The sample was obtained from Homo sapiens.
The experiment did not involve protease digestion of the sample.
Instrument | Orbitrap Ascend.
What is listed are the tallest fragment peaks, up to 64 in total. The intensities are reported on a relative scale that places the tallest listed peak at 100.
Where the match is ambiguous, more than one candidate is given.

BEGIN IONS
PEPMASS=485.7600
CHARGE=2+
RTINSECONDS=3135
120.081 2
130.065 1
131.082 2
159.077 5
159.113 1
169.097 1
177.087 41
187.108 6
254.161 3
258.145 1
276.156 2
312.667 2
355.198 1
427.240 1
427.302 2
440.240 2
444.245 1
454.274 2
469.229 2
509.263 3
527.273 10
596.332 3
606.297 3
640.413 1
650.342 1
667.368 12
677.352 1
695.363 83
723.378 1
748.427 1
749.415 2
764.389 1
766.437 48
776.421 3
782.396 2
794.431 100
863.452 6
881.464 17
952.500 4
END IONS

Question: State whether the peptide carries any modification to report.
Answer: No.

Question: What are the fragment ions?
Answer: 159.077 -> y2-H2O | 159.113 -> internal VS-CO | 169.097 -> internal PA | 177.087 -> y2 | 187.108 -> internal VS | 254.161 -> b2 | 258.145 -> y3-H2O | 276.156 -> y3 | 312.667 -> b5 2+ | 355.198 -> internal SPAV | 440.240 -> b3 | 444.245 -> y5 | 509.263 -> b4-H2O | 527.273 -> b4 | 667.368 -> a6 | 677.352 -> b6-H2O | 695.363 -> b6 | 766.437 -> a7 | 776.421 -> b7-H2O | 794.431 -> b7 | 863.452 -> b8-H2O | 881.464 -> b8

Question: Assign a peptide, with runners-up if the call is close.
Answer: RPWSPAVSA (99%)

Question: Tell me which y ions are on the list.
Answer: y2, y3 and y5.

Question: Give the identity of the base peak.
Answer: The ion at m/z 794.431 is b7, corresponding to the first 7 residues (RPWSPAV), charge 1+.